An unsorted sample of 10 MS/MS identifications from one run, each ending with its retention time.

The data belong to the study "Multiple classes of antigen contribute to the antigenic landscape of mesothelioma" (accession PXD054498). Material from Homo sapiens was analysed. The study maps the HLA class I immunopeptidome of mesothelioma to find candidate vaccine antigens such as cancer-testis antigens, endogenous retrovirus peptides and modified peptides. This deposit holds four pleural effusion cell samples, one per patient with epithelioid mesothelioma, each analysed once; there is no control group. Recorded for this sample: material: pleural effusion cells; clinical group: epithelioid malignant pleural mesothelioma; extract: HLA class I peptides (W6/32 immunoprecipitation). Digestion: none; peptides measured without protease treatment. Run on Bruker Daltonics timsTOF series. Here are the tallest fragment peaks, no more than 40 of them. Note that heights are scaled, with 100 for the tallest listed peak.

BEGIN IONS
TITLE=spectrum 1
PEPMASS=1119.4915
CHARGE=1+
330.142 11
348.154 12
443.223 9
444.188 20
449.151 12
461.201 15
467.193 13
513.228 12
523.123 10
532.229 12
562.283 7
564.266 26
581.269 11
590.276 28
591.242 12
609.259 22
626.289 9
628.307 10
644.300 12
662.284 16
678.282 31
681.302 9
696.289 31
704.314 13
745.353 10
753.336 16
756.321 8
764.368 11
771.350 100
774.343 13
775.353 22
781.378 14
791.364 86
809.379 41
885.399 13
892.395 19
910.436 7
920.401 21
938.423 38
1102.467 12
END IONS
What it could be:
  FSNPYSIEY, confident, 99%
Peaks accounted for:
mz,ion
330.142,int(PYS-18)
348.154,int(PYS)
581.269,a5
590.276,int(PYSIE)
591.242,b5-18
609.259,b5
678.282,b6-18
696.289,b6
753.336,y6-18
771.350,y6
781.378,a7
791.364,b7-18
809.379,b7
885.399,y7
910.436,a8
920.401,b8-18
938.423,b8
1102.467,parent-17
RT: 34.2 min

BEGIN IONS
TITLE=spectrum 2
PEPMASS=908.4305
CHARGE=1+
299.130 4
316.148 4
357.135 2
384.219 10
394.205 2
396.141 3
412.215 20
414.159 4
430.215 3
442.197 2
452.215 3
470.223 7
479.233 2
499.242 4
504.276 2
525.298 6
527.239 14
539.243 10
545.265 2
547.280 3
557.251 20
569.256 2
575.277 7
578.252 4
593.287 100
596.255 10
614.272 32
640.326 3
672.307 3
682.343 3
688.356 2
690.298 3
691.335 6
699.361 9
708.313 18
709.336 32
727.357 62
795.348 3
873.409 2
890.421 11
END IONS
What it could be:
  LSDPGSGLY, confident, 99%
Peaks accounted for:
mz,ion
299.130,int(PGSG)
316.148,b3
357.135,int(SDPG)
412.215,int(PGSGL)
452.215,b5-18
470.223,b5
539.243,b6-18
557.251,b6
575.277,y6-18
593.287,y6
614.272,b7
690.298,y7-18
699.361,a8
708.313,y7
727.357,b8
795.348,y8
890.421,parent-18
RT: 22.9 min

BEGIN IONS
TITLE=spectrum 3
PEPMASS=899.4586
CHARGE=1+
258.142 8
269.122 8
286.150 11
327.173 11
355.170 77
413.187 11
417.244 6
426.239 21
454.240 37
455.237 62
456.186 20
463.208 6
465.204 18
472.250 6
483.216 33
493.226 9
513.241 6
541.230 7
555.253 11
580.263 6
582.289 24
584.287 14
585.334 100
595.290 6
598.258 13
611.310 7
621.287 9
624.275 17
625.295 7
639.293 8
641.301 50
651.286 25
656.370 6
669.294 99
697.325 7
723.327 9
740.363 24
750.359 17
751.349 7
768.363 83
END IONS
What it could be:
  GEGAPAWVL, confident, 99%
Peaks accounted for:
mz,ion
286.150,int(WV)
355.170,int(PAW)
417.244,y3
454.240,int(PAWV)
465.204,b6-18
483.216,b6
585.334,y5
641.301,a7
651.286,b7-18
656.370,y6
669.294,b7
740.363,a8
768.363,b8
RT: 46.0 min

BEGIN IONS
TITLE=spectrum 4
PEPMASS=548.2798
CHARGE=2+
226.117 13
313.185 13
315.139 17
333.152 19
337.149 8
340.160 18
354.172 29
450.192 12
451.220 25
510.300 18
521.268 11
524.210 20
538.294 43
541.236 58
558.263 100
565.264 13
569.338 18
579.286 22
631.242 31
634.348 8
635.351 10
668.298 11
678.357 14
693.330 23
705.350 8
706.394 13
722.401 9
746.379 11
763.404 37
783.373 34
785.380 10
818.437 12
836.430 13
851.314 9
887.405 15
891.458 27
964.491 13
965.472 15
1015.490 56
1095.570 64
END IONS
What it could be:
  VVNPQPQQW, confident, 99%
Peaks accounted for:
mz,ion
226.117,int(PQ)
313.185,b3
315.139,y2-18
333.152,y2
340.160,int(NPQ)
354.172,int(QPQ)
451.220,int(PQPQ)
510.300,a5
521.268,b5-17
538.294,b5
541.236,y4-17
558.263,y4
579.286,int(PQPQQ)
635.351,b6
746.379,b7-17
763.404,b7
783.373,y6
891.458,b8
RT: 22.1 min

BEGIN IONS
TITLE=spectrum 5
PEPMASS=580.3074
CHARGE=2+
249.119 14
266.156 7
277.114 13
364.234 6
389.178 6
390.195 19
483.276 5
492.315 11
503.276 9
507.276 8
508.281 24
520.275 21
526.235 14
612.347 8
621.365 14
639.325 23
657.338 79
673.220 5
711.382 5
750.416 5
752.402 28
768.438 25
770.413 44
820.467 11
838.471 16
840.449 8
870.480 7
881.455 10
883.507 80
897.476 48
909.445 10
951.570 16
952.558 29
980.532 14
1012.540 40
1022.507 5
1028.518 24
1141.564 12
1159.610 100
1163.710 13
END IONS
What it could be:
  FELLHKEML, confident, 99%
Peaks accounted for:
mz,ion
249.119,a2
266.156,int(HK)
277.114,b2
364.234,int(LLH)
389.178,int(KEM)
390.195,b3
503.276,b4
508.281,int(LHKE)
520.275,y4
526.235,int(HKEM)
639.325,y5-18
657.338,y5
750.416,b6-18
752.402,y6-18
768.438,b6
770.413,y6
883.507,y7
897.476,b7
1012.540,y8
1028.518,b8
1159.610,parent
RT: 35.0 min

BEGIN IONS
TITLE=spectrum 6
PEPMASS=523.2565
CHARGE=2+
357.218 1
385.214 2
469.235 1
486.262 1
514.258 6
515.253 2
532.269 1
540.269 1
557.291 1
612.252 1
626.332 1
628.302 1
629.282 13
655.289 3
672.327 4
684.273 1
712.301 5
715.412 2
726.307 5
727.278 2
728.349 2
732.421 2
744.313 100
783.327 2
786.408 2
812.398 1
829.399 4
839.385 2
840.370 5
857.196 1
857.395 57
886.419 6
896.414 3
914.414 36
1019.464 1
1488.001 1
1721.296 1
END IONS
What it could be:
  REVEDDLGL, confident, 99%
Peaks accounted for:
mz,ion
357.218,a3
385.214,b3
486.262,a4
514.258,b4
515.253,b4+i
532.269,y5
612.252,b5-17
629.282,b5
726.307,b6-18
727.278,b6-17
744.313,b6
829.399,a7
839.385,b7-18
840.370,b7-17
857.395,b7
886.419,a8
896.414,b8-18
914.414,b8
RT: 25.2 min

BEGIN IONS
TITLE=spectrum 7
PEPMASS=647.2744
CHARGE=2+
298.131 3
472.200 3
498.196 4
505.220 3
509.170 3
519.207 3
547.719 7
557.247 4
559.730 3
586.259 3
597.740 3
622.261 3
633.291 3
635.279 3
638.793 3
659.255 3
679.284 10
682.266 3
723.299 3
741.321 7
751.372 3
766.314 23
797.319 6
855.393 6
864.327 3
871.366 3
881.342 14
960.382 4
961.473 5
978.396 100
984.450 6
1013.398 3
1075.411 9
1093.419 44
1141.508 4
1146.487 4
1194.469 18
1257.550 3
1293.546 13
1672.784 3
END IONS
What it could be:
  VTDPDSGLCSHY, confident, 99%
Peaks accounted for:
mz,ion
597.740,y11^2
622.261,y5
679.284,y6
766.314,y7
881.342,y8
960.382,y9-18
978.396,y9
1075.411,y10-18
1093.419,y10
1194.469,y11
1293.546,parent
RT: 19.1 min

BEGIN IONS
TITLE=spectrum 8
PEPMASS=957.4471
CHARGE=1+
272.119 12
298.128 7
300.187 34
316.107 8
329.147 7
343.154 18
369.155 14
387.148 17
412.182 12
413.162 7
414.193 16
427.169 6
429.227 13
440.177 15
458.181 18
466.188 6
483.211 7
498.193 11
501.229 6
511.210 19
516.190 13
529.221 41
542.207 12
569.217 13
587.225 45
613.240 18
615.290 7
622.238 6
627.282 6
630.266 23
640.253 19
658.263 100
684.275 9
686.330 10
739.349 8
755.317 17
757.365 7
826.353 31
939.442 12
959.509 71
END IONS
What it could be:
  AEAAADEPAL, confident, 99%
Peaks accounted for:
mz,ion
272.119,b3
300.187,y3
316.107,int(ADE)
329.147,int(AAAD)
343.154,b4
387.148,int(AADE)
413.162,int(ADEP)
414.193,b5
429.227,y4
501.229,a6
511.210,b6-18
529.221,b6
615.290,y6
630.266,a7
640.253,b7-18
658.263,b7
686.330,y7
739.349,y8-18
755.317,b8
757.365,y8
826.353,b9
939.442,parent-18
RT: 19.0 min

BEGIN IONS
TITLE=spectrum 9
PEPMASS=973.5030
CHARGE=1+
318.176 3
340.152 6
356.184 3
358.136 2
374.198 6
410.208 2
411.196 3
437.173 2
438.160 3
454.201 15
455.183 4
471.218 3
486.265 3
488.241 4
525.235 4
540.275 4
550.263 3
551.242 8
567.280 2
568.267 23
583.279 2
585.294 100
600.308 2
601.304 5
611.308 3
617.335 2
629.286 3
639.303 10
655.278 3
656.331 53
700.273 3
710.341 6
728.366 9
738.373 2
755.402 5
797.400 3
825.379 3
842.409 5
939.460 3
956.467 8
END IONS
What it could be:
  FAVAPNQNL, confident, 99%
Peaks accounted for:
mz,ion
318.176,b3
356.184,y3-18
374.198,y3
411.196,int(APNQ)
454.201,int(PNQN)
471.218,y4-17
486.265,b5
488.241,y4
568.267,y5-17
583.279,b6-17
585.294,y5
600.308,b6
639.303,y6-17
656.331,y6
728.366,b7
738.373,y7-17
755.402,y7
825.379,b8-17
842.409,b8
956.467,parent-17
RT: 27.6 min

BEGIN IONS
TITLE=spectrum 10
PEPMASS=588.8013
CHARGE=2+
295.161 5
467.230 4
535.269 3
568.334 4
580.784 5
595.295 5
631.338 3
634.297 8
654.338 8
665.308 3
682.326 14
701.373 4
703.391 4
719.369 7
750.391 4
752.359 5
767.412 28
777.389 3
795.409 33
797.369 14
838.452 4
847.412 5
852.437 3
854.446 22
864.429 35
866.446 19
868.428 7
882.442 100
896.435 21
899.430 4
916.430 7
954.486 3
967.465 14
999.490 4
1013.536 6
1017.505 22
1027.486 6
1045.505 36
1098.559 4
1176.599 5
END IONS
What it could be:
  YFRQSLSYL, confident, 99%
Peaks accounted for:
mz,ion
295.161,y2
595.295,b4
654.338,a5
682.326,b5
767.412,a6
795.409,b6
854.446,a7
864.429,b7-18
882.442,b7
1013.536,y8
1017.505,a8
1027.486,b8-18
1045.505,b8
1176.599,parent
RT: 33.3 min